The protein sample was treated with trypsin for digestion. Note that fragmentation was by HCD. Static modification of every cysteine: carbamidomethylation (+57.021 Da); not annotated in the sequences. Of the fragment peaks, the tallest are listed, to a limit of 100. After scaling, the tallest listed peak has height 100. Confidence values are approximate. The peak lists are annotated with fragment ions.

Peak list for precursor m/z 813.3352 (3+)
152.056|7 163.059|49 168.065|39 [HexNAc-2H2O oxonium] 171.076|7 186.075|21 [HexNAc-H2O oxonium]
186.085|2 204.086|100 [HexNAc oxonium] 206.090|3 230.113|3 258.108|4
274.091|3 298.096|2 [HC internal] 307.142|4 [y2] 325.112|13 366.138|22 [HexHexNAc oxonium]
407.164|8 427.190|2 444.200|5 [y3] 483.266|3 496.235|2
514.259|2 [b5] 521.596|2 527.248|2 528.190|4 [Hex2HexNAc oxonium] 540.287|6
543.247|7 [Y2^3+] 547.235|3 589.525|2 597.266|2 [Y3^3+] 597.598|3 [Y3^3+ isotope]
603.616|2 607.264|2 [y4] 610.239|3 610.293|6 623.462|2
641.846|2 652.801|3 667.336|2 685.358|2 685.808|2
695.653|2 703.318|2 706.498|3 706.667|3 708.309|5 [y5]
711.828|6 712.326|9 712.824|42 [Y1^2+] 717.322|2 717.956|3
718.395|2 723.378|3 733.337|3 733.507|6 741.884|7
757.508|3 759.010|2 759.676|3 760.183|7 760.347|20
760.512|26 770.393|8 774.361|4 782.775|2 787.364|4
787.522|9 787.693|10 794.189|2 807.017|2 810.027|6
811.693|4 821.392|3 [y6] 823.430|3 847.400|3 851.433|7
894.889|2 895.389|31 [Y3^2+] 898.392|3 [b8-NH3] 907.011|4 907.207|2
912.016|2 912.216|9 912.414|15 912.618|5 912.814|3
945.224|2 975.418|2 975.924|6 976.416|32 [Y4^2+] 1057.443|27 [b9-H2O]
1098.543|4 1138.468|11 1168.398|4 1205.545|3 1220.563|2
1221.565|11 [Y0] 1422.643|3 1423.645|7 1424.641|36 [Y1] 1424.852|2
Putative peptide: ASQNITYHCK carrying about 1216 Da of N-glycan of unsettled composition [0.90]